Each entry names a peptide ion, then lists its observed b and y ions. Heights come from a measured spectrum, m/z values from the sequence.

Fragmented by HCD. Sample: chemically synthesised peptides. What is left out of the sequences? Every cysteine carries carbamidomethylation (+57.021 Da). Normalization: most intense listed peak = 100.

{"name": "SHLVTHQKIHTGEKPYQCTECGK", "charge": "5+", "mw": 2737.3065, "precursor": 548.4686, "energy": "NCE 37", "ms2": [[147.113,15.9,"y(1)"],[204.134,25.6,"y(2)"],[225.098,100.0,"b(2)"],[338.182,50.2,"b(3)"],[364.165,43.8,"y(3)"],[394.556,4.6,"b(10)+++"],[402.212,4.7,"b(7)++"],[437.251,15.2,"b(4)"],[490.260,11.4,"b(13)+++"],[493.208,15.3,"y(4)"],[538.298,7.8,"b(5)"],[571.734,7.3,"y(9)++"],[591.331,6.5,"b(10)++"],[594.255,25.4,"y(5)"],[635.781,5.5,"y(10)++"],[675.357,4.7,"b(6)"],[734.886,7.4,"b(13)++"],[754.286,38.3,"y(6)"],[779.337,8.4,"y(13)++"],[847.867,3.4,"y(14)++"],[882.344,7.2,"y(7)"],[904.409,3.7,"y(15)++"],[1045.408,4.3,"y(8)"],[1142.460,17.2,"y(9)"]]}

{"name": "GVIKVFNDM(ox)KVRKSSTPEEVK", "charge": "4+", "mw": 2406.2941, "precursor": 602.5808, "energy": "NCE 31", "ms2": [[147.113,100.0,"y(1)"],[157.097,33.9,"b(2)"],[246.181,75.3,"y(2)"],[270.181,11.5,"b(3)"],[301.163,15.6,"y(5)++"],[375.224,12.2,"y(3)"],[398.276,6.1,"b(4)"],[497.345,21.5,"b(5)"],[504.266,7.2,"y(4)"],[512.280,18.5,"y(13)+++"],[580.817,10.7,"y(10)++"],[588.637,5.3,"y(15)+++"],[601.319,45.7,"y(5)"],[630.351,22.1,"y(11)++"],[637.660,17.7,"y(16)+++"],[644.413,6.2,"b(6)"],[670.682,16.7,"y(17)+++"],[694.399,17.6,"y(12)++"],[702.367,11.0,"y(6)"],[713.381,42.6,"y(18)+++"],[721.381,13.6,"b(19)+++"],[751.075,10.9,"y(19)+++"],[767.917,16.5,"y(13)++"],[789.399,7.9,"y(7)"],[825.430,7.5,"y(14)++"],[873.483,15.5,"b(8)"],[876.431,14.5,"y(8)"],[882.451,15.8,"y(15)++"],[955.986,17.6,"y(16)++"],[1005.520,13.4,"y(17)++"]]}

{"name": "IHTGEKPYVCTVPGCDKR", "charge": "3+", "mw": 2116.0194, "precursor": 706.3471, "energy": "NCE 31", "ms2": [[175.119,11.7,"y(1)"],[251.150,44.7,"b(2)"],[303.214,36.7,"y(2)"],[352.198,7.6,"b(3)"],[366.677,26.3,"y(6)++"],[416.211,4.4,"y(7)++"],[513.274,6.4,"b(9)++"],[578.271,3.7,"y(4)"],[635.293,14.8,"y(5)"],[643.814,3.0,"b(11)++"],[732.346,100.0,"y(6)"],[790.390,4.5,"y(13)++"],[831.414,9.6,"y(7)"],[883.422,5.2,"y(15)++"],[932.462,12.7,"y(8)"],[933.945,25.0,"y(16)++"],[1025.542,4.4,"b(9)"],[1092.492,17.2,"y(9)"],[1191.561,4.2,"y(10)"],[1385.688,4.6,"b(12)"],[1451.677,11.8,"y(12)"]]}